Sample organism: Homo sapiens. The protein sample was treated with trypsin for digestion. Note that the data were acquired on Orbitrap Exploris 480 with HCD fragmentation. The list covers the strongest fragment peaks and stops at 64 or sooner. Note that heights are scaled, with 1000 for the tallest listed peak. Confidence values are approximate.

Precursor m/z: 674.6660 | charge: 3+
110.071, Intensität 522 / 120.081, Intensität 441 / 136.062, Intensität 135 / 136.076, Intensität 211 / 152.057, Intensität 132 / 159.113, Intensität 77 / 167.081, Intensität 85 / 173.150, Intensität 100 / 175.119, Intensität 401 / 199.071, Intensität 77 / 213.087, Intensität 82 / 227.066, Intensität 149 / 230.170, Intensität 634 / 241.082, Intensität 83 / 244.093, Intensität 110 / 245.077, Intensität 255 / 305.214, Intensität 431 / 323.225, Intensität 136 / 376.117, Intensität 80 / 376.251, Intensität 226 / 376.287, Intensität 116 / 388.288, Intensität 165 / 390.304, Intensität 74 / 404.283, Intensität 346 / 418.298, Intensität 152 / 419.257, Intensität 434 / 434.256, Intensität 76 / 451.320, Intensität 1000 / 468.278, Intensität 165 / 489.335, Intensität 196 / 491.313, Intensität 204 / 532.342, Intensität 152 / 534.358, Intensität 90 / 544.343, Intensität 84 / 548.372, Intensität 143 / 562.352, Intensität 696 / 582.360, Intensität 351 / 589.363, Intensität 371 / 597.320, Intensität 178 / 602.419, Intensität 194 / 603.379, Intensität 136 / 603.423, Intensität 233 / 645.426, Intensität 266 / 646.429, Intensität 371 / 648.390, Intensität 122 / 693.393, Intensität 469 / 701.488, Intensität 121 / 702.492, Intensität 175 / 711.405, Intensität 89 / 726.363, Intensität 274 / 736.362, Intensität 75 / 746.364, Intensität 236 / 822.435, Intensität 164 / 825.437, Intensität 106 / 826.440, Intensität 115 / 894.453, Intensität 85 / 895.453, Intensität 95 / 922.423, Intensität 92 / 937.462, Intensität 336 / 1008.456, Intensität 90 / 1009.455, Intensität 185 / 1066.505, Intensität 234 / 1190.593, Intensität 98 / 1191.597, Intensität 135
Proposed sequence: (tmtpro)-VSAMEDEMNEMK(tmtpro), probability 99%
Theoretical neutral mass: 2020.9765 Da
Intensity explained: 34%
Bonds covered: 10 of 11
From protein: LINE-1 retrotransposable element ORF1 protein (L1RE1, Q9UN81)
Protein positions: 118-129
Organism: Homo sapiens
Neutral mass: 2020.976 Da
Order taken from the database: M8-N9
Ions assigned: 305.214 [intact tag]; 376.117 [int MED]; 376.287 [a1]; 404.283 [b1]; 451.320 [y1]; 491.313 [b2]; 534.358 [a3]; 544.343 [b3-H2O]; 562.352 [b3]; 582.360 [y2]; 693.393 [b4]; 711.405 [y3]; 822.435 [b5]; 937.462 [b6]; 1066.505 [b7]